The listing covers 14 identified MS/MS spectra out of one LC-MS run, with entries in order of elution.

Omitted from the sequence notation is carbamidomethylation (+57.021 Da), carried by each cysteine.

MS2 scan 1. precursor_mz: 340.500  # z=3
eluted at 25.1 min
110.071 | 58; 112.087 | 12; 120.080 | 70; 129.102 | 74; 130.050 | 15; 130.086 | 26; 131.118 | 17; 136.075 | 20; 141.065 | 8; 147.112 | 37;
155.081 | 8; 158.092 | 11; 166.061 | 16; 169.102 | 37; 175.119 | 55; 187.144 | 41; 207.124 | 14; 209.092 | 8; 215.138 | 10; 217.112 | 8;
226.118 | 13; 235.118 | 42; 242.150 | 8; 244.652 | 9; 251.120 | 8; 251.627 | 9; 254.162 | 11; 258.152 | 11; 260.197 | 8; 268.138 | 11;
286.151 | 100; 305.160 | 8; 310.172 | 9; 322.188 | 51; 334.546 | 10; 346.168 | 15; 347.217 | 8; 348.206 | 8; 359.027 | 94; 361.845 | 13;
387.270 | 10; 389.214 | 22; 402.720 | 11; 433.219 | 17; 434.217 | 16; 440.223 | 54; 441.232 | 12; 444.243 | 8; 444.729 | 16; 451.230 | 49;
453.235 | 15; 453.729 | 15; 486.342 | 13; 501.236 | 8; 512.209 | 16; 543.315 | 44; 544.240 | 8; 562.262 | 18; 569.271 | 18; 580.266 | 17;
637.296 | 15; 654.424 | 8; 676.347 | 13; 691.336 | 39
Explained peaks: 175.119 is y1, 322.188 is y2, 451.230 is y3, 226.118 is y3++, 580.266 is y4, 637.296 is y5, 286.151 is b2, 440.223 is b4, 569.271 is b5, 158.092 is y1-NH3, 305.160 is y2-NH3, 433.219 is y3-H2O, 217.112 is y3-H2O++, 562.262 is y4-H2O, 268.138 is b2-H2O, 258.152 is a2, 112.087 is R-NH3 immonium, 120.080 is F immonium
Likeliest peptide: REPGEEFR - 99%

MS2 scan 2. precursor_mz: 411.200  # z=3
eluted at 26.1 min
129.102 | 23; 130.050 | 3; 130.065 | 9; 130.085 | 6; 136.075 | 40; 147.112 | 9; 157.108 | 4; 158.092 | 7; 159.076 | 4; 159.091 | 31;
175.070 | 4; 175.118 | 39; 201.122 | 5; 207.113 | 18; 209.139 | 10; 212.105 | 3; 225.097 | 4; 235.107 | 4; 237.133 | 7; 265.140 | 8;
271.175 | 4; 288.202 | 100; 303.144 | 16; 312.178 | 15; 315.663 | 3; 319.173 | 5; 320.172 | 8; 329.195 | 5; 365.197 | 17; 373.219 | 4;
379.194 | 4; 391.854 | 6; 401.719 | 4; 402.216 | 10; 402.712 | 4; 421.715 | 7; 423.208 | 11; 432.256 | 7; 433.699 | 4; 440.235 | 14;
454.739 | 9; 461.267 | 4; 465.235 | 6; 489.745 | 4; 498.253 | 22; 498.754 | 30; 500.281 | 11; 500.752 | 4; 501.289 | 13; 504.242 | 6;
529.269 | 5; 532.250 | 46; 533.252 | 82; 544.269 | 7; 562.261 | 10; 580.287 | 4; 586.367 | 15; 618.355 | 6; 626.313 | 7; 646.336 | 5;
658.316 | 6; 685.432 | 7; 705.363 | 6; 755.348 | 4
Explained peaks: 175.118 is y1, 319.173 is y3, 432.256 is y4, 705.363 is y6, 421.715 is y7++, 465.235 is y8++, 500.752 is y9++, 544.269 is y10++, 157.108 is y1-H2O, 158.092 is y1-NH3
Likeliest peptide: GSSASHCILSGR - 90%
Apparently also in the isolation window: RKEDEVEEWQHR [z=4] - 312.178 is y2, 440.235 is y3, 529.269 is b4, 626.313 is y4, 658.316 is b5

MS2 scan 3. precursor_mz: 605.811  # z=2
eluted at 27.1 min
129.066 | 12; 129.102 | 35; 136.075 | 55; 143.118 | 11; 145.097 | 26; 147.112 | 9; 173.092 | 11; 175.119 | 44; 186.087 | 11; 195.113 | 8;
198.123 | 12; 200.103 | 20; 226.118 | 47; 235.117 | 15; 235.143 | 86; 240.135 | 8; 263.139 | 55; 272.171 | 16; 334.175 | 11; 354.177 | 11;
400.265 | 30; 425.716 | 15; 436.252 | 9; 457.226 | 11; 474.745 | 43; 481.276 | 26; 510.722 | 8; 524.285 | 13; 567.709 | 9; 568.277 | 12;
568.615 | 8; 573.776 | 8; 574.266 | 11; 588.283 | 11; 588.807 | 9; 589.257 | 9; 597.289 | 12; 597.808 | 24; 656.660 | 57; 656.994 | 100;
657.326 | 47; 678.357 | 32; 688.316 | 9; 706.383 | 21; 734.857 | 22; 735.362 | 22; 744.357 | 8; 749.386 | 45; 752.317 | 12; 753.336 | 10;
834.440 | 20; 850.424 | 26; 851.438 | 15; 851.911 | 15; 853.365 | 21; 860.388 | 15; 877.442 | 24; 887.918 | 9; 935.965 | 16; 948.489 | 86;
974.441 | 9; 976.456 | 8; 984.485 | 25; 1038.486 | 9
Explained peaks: 175.119 is y1, 272.171 is y2, 400.265 is y3, 678.357 is y5, 749.386 is y6, 877.442 is y7, 948.489 is y8, 474.745 is y8++, 524.285 is y9++, 263.139 is b2, 334.175 is b3, 235.143 is a2, 136.075 is Y immonium
Likeliest peptide: YVAQAYDKPR - 99%
Apparently also in the isolation window: KPPSAPQQPQPPAPHPQQQHPQNQAHR [z=5] - 481.276 is b5, 706.383 is b7, 834.440 is b8, 850.424 is y7

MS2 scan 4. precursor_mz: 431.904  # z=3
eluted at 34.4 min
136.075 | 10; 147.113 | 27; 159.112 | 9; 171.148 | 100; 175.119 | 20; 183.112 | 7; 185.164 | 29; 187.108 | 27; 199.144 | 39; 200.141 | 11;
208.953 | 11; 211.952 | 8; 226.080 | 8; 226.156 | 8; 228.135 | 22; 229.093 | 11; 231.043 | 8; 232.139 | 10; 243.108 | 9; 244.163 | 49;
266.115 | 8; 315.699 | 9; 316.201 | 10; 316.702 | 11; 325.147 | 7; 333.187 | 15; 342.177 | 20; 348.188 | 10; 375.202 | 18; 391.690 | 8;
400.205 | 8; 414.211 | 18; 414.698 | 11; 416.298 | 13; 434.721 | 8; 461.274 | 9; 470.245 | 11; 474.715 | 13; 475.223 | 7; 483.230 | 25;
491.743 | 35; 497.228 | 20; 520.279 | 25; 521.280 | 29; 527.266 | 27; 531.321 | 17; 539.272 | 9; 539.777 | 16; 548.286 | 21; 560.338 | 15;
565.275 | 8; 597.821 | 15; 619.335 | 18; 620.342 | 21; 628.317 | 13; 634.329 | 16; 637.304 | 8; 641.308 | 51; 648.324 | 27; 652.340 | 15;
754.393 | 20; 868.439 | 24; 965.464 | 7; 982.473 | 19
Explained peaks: 175.119 is y1, 232.139 is y2, 333.187 is y3, 470.245 is y4, 527.266 is y5, 641.308 is y6, 754.393 is y7, 868.439 is y8, 434.721 is y8++, 982.473 is y9, 491.743 is y9++, 548.286 is y10++, 597.821 is y11++, 199.144 is b2, 483.230 is y9-NH3++, 539.777 is y10-NH3++, 171.148 is a2, 228.135 is int IN, 229.093 is int NN, 342.177 is int INN
Likeliest peptide: VVINNLNGHTGR - 99%

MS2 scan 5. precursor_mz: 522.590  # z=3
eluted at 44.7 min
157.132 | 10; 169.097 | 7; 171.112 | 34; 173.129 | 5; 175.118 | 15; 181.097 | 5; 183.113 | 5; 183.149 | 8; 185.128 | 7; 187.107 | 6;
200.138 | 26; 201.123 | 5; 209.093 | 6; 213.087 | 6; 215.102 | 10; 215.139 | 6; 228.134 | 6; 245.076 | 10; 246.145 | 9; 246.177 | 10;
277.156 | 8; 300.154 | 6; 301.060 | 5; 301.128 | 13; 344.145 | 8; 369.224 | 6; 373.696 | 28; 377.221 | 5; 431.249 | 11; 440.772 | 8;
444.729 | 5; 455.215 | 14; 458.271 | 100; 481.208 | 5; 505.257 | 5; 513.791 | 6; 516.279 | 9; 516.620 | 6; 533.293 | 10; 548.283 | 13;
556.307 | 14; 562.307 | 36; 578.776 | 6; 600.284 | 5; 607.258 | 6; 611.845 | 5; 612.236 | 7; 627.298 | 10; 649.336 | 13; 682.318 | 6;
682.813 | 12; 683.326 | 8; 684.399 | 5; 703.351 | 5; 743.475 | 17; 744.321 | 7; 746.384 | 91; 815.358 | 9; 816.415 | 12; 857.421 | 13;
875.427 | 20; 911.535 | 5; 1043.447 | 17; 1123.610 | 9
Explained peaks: 175.118 is y1, 607.258 is y5, 744.321 is y6, 815.358 is y7, 1043.447 is y9, 578.776 is y10++, 627.298 is y11++, 185.128 is b2, 682.318 is y12-H2O++, 682.813 is y12-NH3++, 157.132 is a2
Likeliest peptide: LAQPLPMAHCANSR - 90%
Apparently also in the isolation window: GIEPTGNMVK [z=2] - 171.112 is b2, 300.154 is b3, 377.221 is y3, 548.283 is y5, 649.336 is y6, 746.384 is y7, 875.427 is y8

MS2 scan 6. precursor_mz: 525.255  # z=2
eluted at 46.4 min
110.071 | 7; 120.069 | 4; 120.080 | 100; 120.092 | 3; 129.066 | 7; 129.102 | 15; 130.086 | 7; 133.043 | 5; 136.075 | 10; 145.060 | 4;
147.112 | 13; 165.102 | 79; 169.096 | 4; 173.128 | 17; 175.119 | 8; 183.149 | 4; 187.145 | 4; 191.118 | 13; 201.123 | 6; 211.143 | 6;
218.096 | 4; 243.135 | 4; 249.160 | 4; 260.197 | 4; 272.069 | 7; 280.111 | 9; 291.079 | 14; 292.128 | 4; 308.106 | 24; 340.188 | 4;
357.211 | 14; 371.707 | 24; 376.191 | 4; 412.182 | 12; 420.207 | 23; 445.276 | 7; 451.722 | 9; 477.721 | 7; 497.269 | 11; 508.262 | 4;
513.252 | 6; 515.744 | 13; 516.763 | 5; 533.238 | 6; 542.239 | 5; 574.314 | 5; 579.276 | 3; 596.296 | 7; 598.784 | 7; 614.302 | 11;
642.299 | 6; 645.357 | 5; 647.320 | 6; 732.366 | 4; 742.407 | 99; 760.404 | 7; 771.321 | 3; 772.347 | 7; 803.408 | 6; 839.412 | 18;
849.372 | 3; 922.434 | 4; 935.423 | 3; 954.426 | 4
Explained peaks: 147.112 is y1, 445.276 is y4, 574.314 is y5, 645.357 is y6, 742.407 is y7, 371.707 is y7++, 451.722 is y8++, 308.106 is b2, 129.102 is y1-H2O, 130.086 is y1-NH3, 201.123 is y2-NH3, 280.111 is a2, 169.096 is int PA, 412.182 is int PAEN, 120.080 is F immonium, 133.043 is C(cam) immonium
Likeliest peptide: FCPAENIAK - 99%

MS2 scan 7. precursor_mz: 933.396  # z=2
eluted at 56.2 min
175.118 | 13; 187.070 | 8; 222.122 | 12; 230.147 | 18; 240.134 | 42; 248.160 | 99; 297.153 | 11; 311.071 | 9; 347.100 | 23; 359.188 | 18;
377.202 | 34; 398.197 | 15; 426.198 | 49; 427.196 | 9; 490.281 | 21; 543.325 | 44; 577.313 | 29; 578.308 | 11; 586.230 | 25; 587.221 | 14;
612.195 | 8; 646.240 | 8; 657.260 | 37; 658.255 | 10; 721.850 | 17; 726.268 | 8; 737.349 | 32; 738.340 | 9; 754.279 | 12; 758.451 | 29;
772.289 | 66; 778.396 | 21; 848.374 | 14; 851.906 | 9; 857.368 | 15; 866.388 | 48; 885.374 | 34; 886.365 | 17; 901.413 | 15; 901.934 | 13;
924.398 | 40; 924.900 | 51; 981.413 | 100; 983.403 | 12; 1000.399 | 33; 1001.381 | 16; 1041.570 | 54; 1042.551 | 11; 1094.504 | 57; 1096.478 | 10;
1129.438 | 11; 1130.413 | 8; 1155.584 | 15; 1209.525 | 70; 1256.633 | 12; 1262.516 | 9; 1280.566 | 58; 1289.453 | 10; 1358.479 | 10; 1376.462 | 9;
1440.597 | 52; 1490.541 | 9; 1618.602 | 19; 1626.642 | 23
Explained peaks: 248.160 is y2, 377.202 is y3, 490.281 is y4, 577.313 is y5, 737.349 is y6, 866.388 is y7, 981.413 is y8, 1094.504 is y9, 1209.525 is y10, 1280.566 is y11, 1440.597 is y12, 1626.642 is y14, 240.134 is b2, 297.153 is b3, 426.198 is b4, 586.230 is b5, 657.260 is b6, 772.289 is b7, 885.374 is b8, 1000.399 is b9, 1129.438 is b10, 1289.453 is b11, 230.147 is y2-H2O, 359.188 is y3-H2O, 848.374 is y7-H2O, 222.122 is b2-H2O, 754.279 is b7-H2O, 1358.479 is b12-H2O, 924.398 is prec-H2O++, 924.900 is prec-NH3++, 187.070 is int GE, 347.100 is int GEC
Likeliest peptide: [Gln->pyro-Glu]-QKGECADIDECSLETK - 99%

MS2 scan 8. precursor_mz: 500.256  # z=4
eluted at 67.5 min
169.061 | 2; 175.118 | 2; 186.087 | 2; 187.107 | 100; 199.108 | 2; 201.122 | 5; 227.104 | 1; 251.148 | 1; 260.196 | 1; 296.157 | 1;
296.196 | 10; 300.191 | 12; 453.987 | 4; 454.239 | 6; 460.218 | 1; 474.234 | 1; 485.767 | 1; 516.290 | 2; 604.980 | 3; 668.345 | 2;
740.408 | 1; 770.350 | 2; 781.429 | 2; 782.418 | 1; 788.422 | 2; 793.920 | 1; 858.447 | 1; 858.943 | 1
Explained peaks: 175.118 is y1, 668.345 is y5, 781.429 is y6, 516.290 is y8++, 793.920 is y13++, 858.447 is y14++, 604.980 is y15+++, 453.987 is y15++++, 186.087 is b2, 169.061 is b2-NH3, 454.239 is y15++++ iso1, 858.943 is y14++ iso1
Likeliest peptide: ANPEDQQALHILHLQDR - 90%

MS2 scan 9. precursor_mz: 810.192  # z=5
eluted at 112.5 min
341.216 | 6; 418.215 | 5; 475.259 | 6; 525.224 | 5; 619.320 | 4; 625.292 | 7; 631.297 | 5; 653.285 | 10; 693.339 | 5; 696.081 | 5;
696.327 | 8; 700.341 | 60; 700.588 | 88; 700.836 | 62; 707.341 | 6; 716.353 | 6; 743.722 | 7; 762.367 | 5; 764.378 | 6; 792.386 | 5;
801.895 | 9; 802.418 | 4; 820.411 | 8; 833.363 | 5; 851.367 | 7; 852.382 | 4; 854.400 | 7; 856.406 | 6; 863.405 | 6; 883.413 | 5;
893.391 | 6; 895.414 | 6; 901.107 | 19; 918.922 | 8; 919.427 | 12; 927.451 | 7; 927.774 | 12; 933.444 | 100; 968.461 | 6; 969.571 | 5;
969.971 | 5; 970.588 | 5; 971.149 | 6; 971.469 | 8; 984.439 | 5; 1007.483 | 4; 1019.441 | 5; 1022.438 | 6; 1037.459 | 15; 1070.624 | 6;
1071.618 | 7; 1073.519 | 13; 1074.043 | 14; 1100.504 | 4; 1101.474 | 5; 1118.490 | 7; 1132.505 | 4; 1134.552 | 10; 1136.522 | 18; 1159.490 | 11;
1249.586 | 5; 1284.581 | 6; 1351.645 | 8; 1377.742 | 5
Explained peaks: 475.259 is y4, 893.391 is y8, 1022.438 is y9, 1159.490 is y10, 693.339 is y12++, 854.400 is y15++, 918.922 is y16++, 968.461 is y17++, 1073.519 is y19++, 901.107 is y24+++, 933.444 is y25+++, 971.149 is y26+++, 631.297 is b6, 851.367 is b8, 1037.459 is b9, 1136.522 is b10, 1249.586 is b11, 833.363 is b8-H2O, 1019.441 is b9-H2O, 1118.490 is b10-H2O, 525.224 is int PPSQD, 653.285 is int PPSQDQ, 919.427 is y16++ iso1
Likeliest peptide: LDSSEVGYWVLPPSQDQPLVEANHLLHESDTDKDGR - 90%

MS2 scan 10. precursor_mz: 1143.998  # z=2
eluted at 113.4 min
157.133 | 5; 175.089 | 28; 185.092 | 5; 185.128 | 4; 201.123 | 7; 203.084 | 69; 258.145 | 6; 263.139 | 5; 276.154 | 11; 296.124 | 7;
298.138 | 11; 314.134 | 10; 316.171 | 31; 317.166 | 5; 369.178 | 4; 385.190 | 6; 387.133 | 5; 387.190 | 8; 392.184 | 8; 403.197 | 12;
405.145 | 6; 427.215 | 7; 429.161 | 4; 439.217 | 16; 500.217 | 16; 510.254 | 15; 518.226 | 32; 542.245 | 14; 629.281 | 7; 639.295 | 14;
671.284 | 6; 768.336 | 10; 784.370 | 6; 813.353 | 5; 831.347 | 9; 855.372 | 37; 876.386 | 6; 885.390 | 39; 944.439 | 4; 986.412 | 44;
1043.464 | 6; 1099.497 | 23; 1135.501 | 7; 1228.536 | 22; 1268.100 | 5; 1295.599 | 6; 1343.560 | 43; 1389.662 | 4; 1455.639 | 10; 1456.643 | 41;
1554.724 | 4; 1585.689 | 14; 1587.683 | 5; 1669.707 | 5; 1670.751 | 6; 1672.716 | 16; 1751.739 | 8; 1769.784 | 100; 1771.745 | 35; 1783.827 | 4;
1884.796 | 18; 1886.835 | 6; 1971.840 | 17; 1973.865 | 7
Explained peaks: 276.154 is y2, 439.217 is y3, 510.254 is y4, 639.295 is y5, 768.336 is y6, 855.372 is y7, 986.412 is y8, 1099.497 is y9, 1228.536 is y10, 1343.560 is y11, 1456.643 is y12, 1585.689 is y13, 1672.716 is y14, 1769.784 is y15, 885.390 is y15++, 1884.796 is y16, 1971.840 is y17, 203.084 is b2, 316.171 is b3, 403.197 is b4, 518.226 is b5, 831.347 is b8, 944.439 is b9, 258.145 is y2-H2O, 876.386 is y15-H2O++, 385.190 is b4-H2O, 500.217 is b5-H2O, 175.089 is a2, 157.133 is int AL-CO, 185.092 is int PS, 185.128 is int AL, 201.123 is int LS, 296.124 is int PSE-H2O, 314.134 is int PSE, 427.215 is int PSEL, 429.161 is int DPSE, 542.245 is int PSELD, 671.284 is int PSELDE
Likeliest peptide: MALSDPSELDELMSEEAYEK - 99%

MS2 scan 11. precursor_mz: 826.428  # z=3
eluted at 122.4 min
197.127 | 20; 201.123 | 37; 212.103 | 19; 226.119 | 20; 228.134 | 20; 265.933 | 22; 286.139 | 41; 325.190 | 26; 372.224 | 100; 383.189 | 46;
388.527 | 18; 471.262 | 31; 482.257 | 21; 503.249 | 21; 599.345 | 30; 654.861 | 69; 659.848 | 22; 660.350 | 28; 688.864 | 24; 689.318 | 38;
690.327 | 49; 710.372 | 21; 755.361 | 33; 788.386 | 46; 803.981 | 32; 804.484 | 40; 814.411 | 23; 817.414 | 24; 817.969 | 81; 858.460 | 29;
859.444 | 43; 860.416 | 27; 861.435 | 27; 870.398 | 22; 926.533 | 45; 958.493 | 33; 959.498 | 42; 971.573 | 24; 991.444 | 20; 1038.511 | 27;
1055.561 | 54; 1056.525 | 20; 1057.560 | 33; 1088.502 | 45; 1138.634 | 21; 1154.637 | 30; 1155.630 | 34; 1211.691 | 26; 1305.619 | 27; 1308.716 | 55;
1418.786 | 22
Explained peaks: 372.224 is y4, 599.345 is y6, 926.533 is y9, 1055.561 is y10, 1154.637 is y11, 1308.716 is y13, 654.861 is y13++, 286.139 is b3, 755.361 is b8, 870.398 is b9, 201.123 is y2-NH3, 1305.619 is b14-H2O, 226.119 is int PGA, 482.257 is int PGVEV
Likeliest peptide: GEVSGPEVDVSLPGVEVDIQVPGAK - 90%

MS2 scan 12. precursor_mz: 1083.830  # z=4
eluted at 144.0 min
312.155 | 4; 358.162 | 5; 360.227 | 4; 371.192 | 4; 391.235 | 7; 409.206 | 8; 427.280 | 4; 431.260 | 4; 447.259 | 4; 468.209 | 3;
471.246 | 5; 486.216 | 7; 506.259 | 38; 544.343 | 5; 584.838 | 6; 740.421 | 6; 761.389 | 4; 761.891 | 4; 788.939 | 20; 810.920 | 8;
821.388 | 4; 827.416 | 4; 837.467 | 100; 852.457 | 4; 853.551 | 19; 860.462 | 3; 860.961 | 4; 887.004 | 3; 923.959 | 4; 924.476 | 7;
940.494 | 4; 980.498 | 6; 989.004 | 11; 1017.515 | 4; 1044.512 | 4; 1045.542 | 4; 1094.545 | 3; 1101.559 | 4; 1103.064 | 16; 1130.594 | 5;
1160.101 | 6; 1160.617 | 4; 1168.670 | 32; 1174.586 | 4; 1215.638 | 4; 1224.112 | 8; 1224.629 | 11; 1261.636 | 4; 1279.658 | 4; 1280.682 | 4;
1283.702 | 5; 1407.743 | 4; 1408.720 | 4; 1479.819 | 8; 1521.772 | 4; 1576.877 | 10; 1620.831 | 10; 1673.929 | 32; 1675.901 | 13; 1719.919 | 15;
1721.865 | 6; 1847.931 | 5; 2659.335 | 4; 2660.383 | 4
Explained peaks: 431.260 is y4, 544.343 is y5, 853.551 is y8, 427.280 is y8++, 1168.670 is y11, 584.838 is y11++, 1283.702 is y12, 1479.819 is y14, 740.421 is y14++, 1576.877 is y15, 788.939 is y15++, 1673.929 is y16, 837.467 is y16++, 887.004 is y17++, 360.227 is b3, 447.259 is b4, 1279.658 is b11, 1407.743 is b12, 1521.772 is b13, 761.389 is b13++, 1620.831 is b14, 810.920 is b14++, 1719.919 is b15, 860.462 is b15++, 1847.931 is b16, 924.476 is b16++, 989.004 is b17++, 1045.542 is b18++, 1103.064 is b19++, 1224.112 is b21++, 1280.682 is b22++, 1261.636 is b11-H2O, 980.498 is b17-NH3++, 1094.545 is b19-NH3++, 312.155 is int PVD, 358.162 is int DLE, 371.192 is int QEL, 391.235 is int VPPP, 409.206 is int PPVD, 471.246 is int ELDL, 486.216 is int QELD, 506.259 is int PPPVD, 761.891 is b13++ iso1, 860.961 is b15++ iso1
Likeliest peptide: VFLSPDLEHQLQNVVQELDLEIVPPPVDPSMPVILNIGK - 99%

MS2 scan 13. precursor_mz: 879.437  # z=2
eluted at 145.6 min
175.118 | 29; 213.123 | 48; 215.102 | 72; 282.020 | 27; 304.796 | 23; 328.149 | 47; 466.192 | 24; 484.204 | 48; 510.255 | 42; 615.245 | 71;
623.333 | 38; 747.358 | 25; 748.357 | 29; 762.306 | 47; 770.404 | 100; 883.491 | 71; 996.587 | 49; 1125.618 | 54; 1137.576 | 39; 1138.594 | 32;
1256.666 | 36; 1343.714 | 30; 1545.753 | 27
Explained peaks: 510.255 is y4, 623.333 is y5, 770.404 is y6, 883.491 is y7, 996.587 is y8, 1125.618 is y9, 1256.666 is y10, 1343.714 is y11, 1545.753 is y13, 213.123 is b2, 328.149 is b3, 762.306 is b7, 484.204 is b5-H2O, 615.245 is b6-H2O, 215.102 is int VD
Likeliest peptide: [Acetyl]-AVDSSMELLFLDTFK - 99%

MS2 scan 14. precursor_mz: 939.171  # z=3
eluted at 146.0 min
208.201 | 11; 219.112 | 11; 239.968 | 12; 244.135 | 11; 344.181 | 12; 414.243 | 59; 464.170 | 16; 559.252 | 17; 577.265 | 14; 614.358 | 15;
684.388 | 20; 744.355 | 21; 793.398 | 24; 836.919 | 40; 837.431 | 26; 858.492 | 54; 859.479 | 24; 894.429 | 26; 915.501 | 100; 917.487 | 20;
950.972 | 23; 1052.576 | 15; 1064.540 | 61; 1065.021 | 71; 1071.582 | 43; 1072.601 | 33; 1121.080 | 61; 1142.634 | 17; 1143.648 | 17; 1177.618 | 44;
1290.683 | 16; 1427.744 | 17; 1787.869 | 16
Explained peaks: 414.243 is y4, 614.358 is y6, 858.492 is y8, 915.501 is y9, 1071.582 is y11, 1142.634 is y12, 344.181 is b3, 684.388 is b6, 1052.576 is b10, 1427.744 is b13, 1143.648 is y12 iso1
Likeliest peptide: ITELLNPGDVLFDVFAGVGPFSIPAAR - 90%

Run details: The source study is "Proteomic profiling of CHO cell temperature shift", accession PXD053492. The specimen is from Cricetulus griseus. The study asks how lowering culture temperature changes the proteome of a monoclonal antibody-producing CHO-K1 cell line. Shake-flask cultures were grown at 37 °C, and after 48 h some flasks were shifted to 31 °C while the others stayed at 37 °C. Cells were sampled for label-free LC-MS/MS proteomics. Sample details: strain: CHO-K1 (monoclonal antibody producing); material: cells; medium: SFM-II; treatment: temperature shift to 31 °C. The digesting enzyme was trypsin. Instrument = Orbitrap Eclipse; fragmentation = HCD.